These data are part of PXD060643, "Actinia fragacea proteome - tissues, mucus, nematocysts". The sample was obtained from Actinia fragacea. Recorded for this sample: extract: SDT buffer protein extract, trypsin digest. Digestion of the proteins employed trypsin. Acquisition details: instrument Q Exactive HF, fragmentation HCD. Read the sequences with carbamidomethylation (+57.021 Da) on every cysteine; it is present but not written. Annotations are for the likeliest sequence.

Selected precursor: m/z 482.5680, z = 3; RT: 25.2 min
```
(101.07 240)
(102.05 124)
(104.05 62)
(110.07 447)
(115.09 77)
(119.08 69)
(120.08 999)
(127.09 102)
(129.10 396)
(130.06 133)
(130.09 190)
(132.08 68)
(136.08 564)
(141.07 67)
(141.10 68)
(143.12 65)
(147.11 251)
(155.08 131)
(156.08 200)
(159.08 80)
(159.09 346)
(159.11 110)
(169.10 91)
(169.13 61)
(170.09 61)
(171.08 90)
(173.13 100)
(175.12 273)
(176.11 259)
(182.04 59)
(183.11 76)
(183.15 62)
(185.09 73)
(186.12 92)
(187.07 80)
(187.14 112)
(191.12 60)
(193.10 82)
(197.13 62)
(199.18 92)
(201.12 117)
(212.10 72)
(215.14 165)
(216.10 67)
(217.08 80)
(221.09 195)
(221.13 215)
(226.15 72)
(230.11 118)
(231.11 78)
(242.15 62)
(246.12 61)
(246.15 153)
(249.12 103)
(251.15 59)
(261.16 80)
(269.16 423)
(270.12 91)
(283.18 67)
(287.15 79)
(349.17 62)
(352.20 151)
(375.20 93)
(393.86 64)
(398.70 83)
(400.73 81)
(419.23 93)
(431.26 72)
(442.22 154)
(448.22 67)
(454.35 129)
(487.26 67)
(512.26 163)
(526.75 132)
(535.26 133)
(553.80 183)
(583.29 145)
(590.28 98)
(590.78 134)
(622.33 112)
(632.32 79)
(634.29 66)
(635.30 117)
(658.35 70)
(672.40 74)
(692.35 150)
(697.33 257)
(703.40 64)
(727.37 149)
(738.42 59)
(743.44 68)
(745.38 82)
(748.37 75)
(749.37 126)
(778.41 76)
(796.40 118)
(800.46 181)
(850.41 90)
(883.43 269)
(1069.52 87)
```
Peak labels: 175.12 [y1]; 246.15 [y2]; 375.20 [y3]; 512.26 [y4]; 583.29 [y5]; 697.33 [y6]; 349.17 [y6²⁺]; 796.40 [y7]; 398.70 [y7²⁺]; 883.43 [y8]; 442.22 [y8²⁺]; 1069.52 [y9]; 535.26 [y9²⁺]; 249.12 [b2]; 526.75 [y9-NH3²⁺]; 590.28 [y10-H2O²⁺]; 590.78 [y10-NH3²⁺]; 231.11 [b2-H2O]; 221.13 [a2]; 101.07 [imm Q]; 102.05 [imm E]; 110.07 [imm H]; 120.08 [imm F]; 159.09 [imm W]
Sequence: FTQWSVNAHEAR
Estimated probability: 99%
Other contenders: none
Modified residues: none; Chemical formula: C64H92N20O19; Precursor mass error: -1.8 ppm; Share of listed intensity explained: 37%; Cleavages seen: 10 of 11; From protein: Uncharacterized protein LOC116305672 (LOC116305672, A0A6P8IWP5); Precursor neutral mass: 1444.682 Da